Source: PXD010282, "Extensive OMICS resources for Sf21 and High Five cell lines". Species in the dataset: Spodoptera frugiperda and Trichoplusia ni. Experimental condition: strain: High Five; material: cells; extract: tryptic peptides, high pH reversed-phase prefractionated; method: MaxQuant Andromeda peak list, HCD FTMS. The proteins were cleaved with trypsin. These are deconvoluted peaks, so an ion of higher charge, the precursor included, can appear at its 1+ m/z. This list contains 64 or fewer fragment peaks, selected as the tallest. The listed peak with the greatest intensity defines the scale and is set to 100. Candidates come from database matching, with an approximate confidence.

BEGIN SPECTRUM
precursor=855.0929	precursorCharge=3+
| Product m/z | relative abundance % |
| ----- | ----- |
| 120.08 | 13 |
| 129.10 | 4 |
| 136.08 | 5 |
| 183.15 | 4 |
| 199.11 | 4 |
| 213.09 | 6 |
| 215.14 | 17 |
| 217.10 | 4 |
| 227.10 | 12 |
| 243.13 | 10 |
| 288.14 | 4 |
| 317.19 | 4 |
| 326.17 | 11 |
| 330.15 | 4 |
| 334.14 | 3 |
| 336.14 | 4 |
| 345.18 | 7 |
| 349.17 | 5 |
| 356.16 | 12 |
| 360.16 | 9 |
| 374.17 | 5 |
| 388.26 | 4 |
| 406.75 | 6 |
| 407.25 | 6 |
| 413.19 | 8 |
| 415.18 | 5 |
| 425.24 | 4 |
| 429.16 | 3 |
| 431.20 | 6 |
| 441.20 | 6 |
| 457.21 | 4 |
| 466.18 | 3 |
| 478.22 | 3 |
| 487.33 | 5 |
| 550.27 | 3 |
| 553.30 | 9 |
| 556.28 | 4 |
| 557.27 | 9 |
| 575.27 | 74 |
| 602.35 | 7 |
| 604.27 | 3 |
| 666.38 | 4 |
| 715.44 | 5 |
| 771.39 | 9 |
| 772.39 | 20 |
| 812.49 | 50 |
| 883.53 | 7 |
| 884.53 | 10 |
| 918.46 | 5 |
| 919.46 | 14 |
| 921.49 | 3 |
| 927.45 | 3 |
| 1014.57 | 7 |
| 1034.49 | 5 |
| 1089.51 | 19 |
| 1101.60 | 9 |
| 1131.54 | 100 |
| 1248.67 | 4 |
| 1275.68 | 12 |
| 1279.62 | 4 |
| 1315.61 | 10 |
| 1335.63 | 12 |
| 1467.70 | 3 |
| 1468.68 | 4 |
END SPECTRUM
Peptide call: VKEEPLDDYPEFSMAPLDVQIK
Chance of being right: 0.90
Runners-up: none in contention
Calculated monoisotopic mass: 2562.2564 Da; Share of listed intensity explained: 34%; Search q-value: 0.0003
Peak assignments: Imm-F (120.08); y1-18 (129.10); Imm-Y (136.08); int. PLD (326.17); int. PEF-18 (356.16); int. PEF (374.17); y3 (388.26); y7^2 (406.75); y7^2 13C (407.25); int. PLDV (425.24); int. PLDD (441.20); y4 (487.33); int. PLDVQ (553.30); y5 (602.35); int. PLDDY (604.27); int. PLDVQI (666.38); y6 (715.44); y7 (812.49); y8 (883.53); y9 (1014.57); b9 (1089.51); y10 (1101.60); y11 (1248.67); b11 (1315.61)